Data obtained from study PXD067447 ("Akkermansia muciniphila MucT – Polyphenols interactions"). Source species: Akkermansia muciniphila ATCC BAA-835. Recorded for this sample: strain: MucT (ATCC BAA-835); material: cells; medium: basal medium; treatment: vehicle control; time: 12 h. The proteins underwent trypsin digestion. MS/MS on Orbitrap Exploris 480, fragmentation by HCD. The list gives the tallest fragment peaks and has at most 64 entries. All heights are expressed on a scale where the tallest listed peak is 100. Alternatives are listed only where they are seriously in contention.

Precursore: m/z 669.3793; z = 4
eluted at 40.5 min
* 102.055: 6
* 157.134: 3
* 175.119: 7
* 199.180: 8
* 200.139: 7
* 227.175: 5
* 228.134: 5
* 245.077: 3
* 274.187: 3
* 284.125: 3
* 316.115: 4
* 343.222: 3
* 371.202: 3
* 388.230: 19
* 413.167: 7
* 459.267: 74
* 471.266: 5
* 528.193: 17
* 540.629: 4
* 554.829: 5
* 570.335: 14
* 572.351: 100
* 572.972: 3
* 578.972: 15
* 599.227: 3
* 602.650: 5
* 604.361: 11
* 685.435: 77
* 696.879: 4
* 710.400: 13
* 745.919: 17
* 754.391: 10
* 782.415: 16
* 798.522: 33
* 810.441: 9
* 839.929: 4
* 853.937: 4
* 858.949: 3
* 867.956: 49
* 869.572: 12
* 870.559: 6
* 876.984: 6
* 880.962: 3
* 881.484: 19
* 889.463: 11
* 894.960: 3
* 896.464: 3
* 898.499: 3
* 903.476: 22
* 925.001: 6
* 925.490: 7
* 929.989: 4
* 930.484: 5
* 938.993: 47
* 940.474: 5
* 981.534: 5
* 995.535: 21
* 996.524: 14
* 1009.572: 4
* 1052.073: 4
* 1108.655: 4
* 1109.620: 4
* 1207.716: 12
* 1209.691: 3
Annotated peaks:
175.119	y1 +R
274.187	y2 +V
388.230	y3 +N
459.267	y4 +A
572.351	y5 +L
685.435	y6 +L
343.222	y6++
798.522	y7 +L
228.134	b2 +NL
471.266	b4 +SR
570.335	b5 +V
782.415	b7 +PD
881.484	b8 +V
1009.572	b9 +K
1108.655	b10 +V
554.829	b10++
1207.716	b11 +V
604.361	b11++
710.400	b13++ +PD
745.919	b14++ +A
810.441	b15++ +E
540.629	b15+++
867.956	b16++ +D
578.972	b16+++
903.476	b17++ +A
602.650	b17+++
938.993	b18++ +A
995.535	b19++ +L
1052.073	b20++ +L
371.202	y3-NH3
858.949	b16-H2O++
894.960	b17-NH3++
929.989	b18-H2O++
930.484	b18-NH3++
200.139	a2
199.180	internal LL-CO
227.175	internal LL
245.077	internal ED
284.125	internal PDA
316.115	internal DAE
413.167	internal PDAE
528.193	internal PDAED
599.227	internal PDAEDA
102.055	imm E
Top candidate: NLSRVPDVKVVPDAEDAALLLANVR, probability 99%
Mods: none | Formula: C117H200N34O37 | Monoisotopic mass: 2673.4814 Da | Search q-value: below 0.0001 | From protein: Uncharacterized protein (Amuc_0126, B2ULS6) | Protein positions: 365-389 | Species: Akkermansia muciniphila | Measured neutral mass: 2673.488 Da